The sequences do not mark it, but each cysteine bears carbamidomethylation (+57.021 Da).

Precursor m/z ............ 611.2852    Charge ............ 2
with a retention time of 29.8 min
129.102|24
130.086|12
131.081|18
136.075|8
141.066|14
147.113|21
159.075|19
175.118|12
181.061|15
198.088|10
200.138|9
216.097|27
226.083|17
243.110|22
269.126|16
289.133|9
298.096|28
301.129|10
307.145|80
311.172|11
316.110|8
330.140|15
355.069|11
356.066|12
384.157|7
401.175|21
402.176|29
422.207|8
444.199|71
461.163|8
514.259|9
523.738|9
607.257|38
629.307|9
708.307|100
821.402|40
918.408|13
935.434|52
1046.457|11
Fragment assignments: 147.11 y1+ +K, 307.15 y2+ +C, 444.20 y3+ +H, 607.26 y4+ +Y, 708.31 y5+ +T, 821.40 y6+ +I, 935.43 y7+ +N, 159.08 b2+ +AS, 401.18 b4+ +QN, 514.26 b5+ +I, 129.10 y1-H2O+, 130.09 y1-NH3+, 289.13 y2-H2O+, 918.41 y7-NH3+, 1046.46 y8-NH3+, 523.74 y8-NH3++, 141.07 b2-H2O+, 269.13 b3-H2O+, 131.08 a2+, 198.09 internal-SQ-H2O, 216.10 internal-SQ, 298.10 internal-HC, 301.13 internal-YH, 330.14 internal-SQN, 402.18 internal-TYH, 136.08 imm. Y
Peptide: ASQNITYHCK (confident)
Formula: C51H80N16O17S
Precursor error: -4.1 ppm
Share of listed intensity explained: 83%
Cleavages seen: 8 of 9
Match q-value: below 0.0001
Measured neutral mass: 1220.556 Da
Stretches of unproven order: A1-S2

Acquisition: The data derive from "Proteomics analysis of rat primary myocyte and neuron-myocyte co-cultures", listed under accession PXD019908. Source species: Rattus norvegicus. The study asks how sympathetic neurons affect cardiomyocyte network dynamics and conduction, using neonatal rat cardiomyocyte monocultures and sympathetic stellate neuron–cardiomyocyte co-cultures. Label-free proteomics compared co-cultures with myocyte monocultures. Only the co-culture runs are in this set. The peptides come from proteins digested with trypsin. The mass spectrometer used for acquisition was Q Exactive.